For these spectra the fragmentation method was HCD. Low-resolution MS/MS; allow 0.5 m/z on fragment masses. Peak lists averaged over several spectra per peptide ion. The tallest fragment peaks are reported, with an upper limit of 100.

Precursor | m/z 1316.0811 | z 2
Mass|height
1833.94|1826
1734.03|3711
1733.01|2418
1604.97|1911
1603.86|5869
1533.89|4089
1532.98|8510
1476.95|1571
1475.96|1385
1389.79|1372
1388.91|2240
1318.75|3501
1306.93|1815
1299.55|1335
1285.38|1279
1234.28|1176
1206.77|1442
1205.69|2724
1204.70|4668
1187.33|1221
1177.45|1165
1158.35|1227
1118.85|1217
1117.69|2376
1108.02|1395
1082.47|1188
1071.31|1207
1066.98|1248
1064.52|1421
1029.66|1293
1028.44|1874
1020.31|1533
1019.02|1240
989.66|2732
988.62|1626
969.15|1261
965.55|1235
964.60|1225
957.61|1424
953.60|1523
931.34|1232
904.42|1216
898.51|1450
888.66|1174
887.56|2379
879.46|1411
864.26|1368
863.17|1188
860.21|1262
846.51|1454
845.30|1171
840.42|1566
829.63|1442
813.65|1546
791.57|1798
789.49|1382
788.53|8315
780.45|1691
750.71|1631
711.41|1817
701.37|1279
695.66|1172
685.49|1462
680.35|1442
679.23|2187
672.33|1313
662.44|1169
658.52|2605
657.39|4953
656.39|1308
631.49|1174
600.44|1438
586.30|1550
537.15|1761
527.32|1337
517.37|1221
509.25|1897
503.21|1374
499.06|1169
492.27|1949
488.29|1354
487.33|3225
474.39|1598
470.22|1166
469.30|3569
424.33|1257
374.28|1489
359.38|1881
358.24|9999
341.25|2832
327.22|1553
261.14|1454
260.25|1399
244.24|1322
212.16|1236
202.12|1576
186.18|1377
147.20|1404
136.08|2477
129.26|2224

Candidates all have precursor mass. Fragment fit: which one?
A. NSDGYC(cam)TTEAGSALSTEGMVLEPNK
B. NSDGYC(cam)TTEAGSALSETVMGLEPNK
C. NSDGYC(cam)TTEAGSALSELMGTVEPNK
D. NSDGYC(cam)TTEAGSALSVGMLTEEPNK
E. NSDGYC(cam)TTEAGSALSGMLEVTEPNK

Answer: B
b and y ions matched in the spectrum: 19 for A, 22 for B, 19 for C, 17 for D and 17 for E.

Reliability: 99%
Peaks accounted for: 147.20 is y1 +K, 261.14 is y2 +N, 358.24 is y3 +P, 487.33 is y4 +E, 600.44 is y5 +L, 657.39 is y6 +G, 788.53 is y7 +M, 887.56 is y8 +V, 988.62 is y9 +T, 1117.69 is y10 +E, 1204.70 is y11 +S, 1388.91 is y13 +AL, 1475.96 is y14 +S, 1532.98 is y15 +G, 1603.86 is y16 +A, 1733.01 is y17 +E, 1833.94 is y18 +T, 1158.35 is y22++, 202.12 is b2 +NS, 374.28 is b4 +DG, 537.15 is b5 +Y, 1028.44 is b9, 129.26 is y1-H2O, 244.24 is y2-NH3, 341.25 is y3-NH3, 469.30 is y4-H2O, 679.23 is b6-H2O, 780.45 is b7-H2O, 1082.47 is b10-NH3, 509.25 is a5, 136.08 is Imm-Y, 359.38 is y3 iso1, 470.22 is y4-H2O iso1, 488.29 is y4 iso1, 658.52 is y6 iso1, 789.49 is y7 iso1, 888.66 is y8 iso1, 1118.85 is y10 iso1, 1205.69 is y11 iso1, 1389.79 is y13 iso1, 1476.95 is y14 iso1, 1533.89 is y15 iso1, 1604.97 is y16 iso1